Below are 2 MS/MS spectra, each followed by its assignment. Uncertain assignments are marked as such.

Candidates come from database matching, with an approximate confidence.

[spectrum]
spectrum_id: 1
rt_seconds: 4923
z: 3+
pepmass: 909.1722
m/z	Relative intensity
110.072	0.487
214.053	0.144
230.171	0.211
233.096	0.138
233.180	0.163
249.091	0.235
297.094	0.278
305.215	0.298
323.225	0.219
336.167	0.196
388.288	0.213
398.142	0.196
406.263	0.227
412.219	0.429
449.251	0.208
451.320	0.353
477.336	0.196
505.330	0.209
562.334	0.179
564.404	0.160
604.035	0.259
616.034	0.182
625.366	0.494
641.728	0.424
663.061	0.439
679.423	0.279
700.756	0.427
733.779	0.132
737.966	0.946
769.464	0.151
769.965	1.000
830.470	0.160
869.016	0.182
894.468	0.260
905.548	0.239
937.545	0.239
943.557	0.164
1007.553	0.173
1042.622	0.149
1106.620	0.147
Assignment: [TMTpro]-TVM[Oxidation]NGALVK[TMTpro]PTHIIVETMM[Oxidation] [0.60]; else [TMTpro]-TVM[Oxidation]NGALVK[TMTpro]PTHIIVETM[Oxidation]M [0.40]
Too few site-determining ions to place the modification firmly.
Organism: Homo sapiens
Annotated peaks for the leading candidate: 297.09 (y2), 398.14 (y3), 406.26 (b1), 505.33 (b2), 894.47 (b6), 1007.55 (b7), 1106.62 (b8), 769.97 (b9^2), 869.02 (b11^2), 937.55 (b12^2), 233.10 (y2-CH4SO), 830.47 (b6-CH4SO), 943.56 (b7-CH4SO), 1042.62 (b8-CH4SO), 477.34 (a2), 336.17 (int PTH), 449.25 (int PTHI), 562.33 (int PTHII), 110.07 (imm H), 305.22 (whole tag)

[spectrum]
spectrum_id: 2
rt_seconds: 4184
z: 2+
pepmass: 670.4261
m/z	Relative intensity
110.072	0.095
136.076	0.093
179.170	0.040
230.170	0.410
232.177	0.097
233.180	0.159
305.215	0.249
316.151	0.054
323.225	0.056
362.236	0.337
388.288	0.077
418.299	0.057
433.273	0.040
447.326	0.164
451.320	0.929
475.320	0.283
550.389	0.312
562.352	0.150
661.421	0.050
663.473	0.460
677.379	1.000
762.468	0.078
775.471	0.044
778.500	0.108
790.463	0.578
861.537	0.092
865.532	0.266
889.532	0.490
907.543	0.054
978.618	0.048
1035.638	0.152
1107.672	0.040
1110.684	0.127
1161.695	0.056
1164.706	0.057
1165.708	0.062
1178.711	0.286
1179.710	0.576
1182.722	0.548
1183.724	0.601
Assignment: [TMTpro]-IGSVEVK[TMTpro] [0.75]; else [TMTpro]-LGSVEVK[TMTpro] [0.20]
The I/L forms fit the peaks equally well.
Annotated peaks for the leading candidate: 451.32 (y1), 550.39 (y2), 778.50 (y4), 865.53 (y5), 433.27 (y5^2), 418.30 (b1), 475.32 (b2), 562.35 (b3), 661.42 (b4), 790.46 (b5), 889.53 (b6), 447.33 (a2), 762.47 (a5), 861.54 (a6), 316.15 (int SVE), 305.22 (whole tag)

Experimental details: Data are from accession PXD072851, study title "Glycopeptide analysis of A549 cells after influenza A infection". Protease used: trypsin. Fragmentation was carried out by HCD.